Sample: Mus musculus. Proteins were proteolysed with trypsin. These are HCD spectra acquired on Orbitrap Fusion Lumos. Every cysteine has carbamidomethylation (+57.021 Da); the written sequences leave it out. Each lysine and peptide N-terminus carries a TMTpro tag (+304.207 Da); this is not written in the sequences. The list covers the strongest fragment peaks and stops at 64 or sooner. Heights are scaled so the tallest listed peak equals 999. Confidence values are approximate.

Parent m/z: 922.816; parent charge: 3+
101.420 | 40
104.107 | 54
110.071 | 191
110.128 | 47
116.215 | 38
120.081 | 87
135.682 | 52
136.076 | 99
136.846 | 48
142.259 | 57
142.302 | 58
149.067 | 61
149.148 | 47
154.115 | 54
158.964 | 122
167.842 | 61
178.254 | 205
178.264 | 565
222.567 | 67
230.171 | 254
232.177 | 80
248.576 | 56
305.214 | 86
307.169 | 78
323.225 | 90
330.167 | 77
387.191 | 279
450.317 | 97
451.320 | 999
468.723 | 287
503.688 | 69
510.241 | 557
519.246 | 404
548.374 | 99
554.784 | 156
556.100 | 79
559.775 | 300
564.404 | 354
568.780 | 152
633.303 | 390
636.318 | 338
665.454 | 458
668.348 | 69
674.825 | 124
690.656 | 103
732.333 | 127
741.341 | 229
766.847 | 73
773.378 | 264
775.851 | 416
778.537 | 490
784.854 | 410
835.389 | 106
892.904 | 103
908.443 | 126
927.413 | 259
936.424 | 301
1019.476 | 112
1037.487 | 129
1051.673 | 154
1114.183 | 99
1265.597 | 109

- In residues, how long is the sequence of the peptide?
  19 amino acid residues.

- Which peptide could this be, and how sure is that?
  {"TDDHYTVETDSFSSVLTIK": "almost certain"}

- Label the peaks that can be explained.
  y1 451.320; b6-H2O++ 510.241; y4 778.537; y3 665.454; b11-H2O++ 775.851; b11++ 784.854; b6++ 519.246; b8++ 633.303; y2 564.404; b3 636.318; b7-H2O++ 559.775; b5++ 468.723; b4++ 387.191; b4 773.378; b10++ 741.341; immonium H 110.071; y7 1051.673; b7++ 568.780; b6 1037.487; b10-H2O++ 732.333; b9-H2O++ 674.825; b6-H2O 1019.476; b8 1265.597; b13-H2O++ 892.904; immonium Y 136.076; immonium F 120.081; intact tag 305.214; internal TVE 330.167

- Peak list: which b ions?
  b3, b4, b5, b6, b7, b8, b10 and b11.